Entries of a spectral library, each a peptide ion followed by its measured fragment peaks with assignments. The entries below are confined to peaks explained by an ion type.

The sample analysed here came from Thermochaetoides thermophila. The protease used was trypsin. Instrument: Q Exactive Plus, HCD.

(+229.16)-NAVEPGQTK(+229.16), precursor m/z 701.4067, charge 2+
  230.170; 0.28 cleaved tag
  316.217; 0.04 a1+
  344.212; 0.19 b1+
  376.275; 0.11 y1+
  387.254; 0.10 a2+
  415.249; 0.29 b2+
  477.322; 0.11 y2+
  486.322; 0.06 a3+
  514.317; 0.33 b3+
  605.383; 0.03 y3+
  615.365; 0.10 a4+
  643.360; 0.70 b4+
  662.402; 0.07 y4+
  692.402; 0.11 p-H2O++
  692.897; 0.29 p-NH3++
  759.455; 1.00 y5+
  797.436; 0.03 b6+
  870.487; 0.09 y6-H2O+
  888.498; 0.25 y6+
  925.493; 0.07 b7+
  987.566; 0.13 y7+
  1026.540; 0.04 b8+
  1058.603; 0.11 y8+
P(correct): 99%

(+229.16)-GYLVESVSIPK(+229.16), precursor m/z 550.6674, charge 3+
  102.055; 0.02 Imm-E
  136.075; 0.03 Imm-Y
  230.170; 0.10 cleaved tag
  237.167; 0.12 y2++
  376.275; 0.15 y1+
  450.254; 0.04 b2+
  473.328; 1.00 y2+
  535.344; 0.01 a3+
  563.338; 0.23 b3+
  586.412; 0.03 y3+
  634.411; 0.02 a4+
  662.407; 0.26 b4+
  673.444; 0.10 y4+
  763.455; 0.02 a5+
  791.450; 0.24 b5+
  860.471; 0.13 b6-H2O+
  878.481; 0.13 b6+
  977.549; 0.02 b7+
  1046.572; 0.18 b8-H2O+
  1064.583; 0.05 b8+
P(correct): 99%